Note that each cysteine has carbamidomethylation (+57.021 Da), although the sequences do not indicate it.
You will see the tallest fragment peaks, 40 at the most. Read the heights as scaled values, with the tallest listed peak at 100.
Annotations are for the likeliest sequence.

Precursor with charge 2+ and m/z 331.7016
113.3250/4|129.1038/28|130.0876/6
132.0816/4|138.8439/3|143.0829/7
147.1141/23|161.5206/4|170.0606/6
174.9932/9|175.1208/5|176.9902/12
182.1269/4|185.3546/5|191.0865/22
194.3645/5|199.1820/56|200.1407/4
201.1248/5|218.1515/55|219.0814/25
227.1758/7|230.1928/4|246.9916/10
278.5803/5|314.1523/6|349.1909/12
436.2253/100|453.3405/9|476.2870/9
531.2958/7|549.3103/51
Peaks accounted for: 147.11 -> y1 +K | 218.15 -> y2 +A | 349.19 -> y3 +M | 436.23 -> y4 +S | 549.31 -> y5 +L | 227.18 -> b2 +LL | 129.10 -> y1-H2O | 130.09 -> y1-NH3 | 200.14 -> y2-H2O | 201.12 -> y2-NH3 | 531.30 -> y5-H2O | 199.18 -> a2 | 191.09 -> SM-CO internal | 219.08 -> SM internal
Peptide: LLSMAK
How sure: 0.98
PTMs: none
Theoretical neutral mass: 661.3833 Da
Cleavages seen: 5 of 5
Measured neutral mass: 661.389 Da

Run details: Species sampled: Homo sapiens. Proteolysis: trypsin. MS/MS fragmentation: HCD.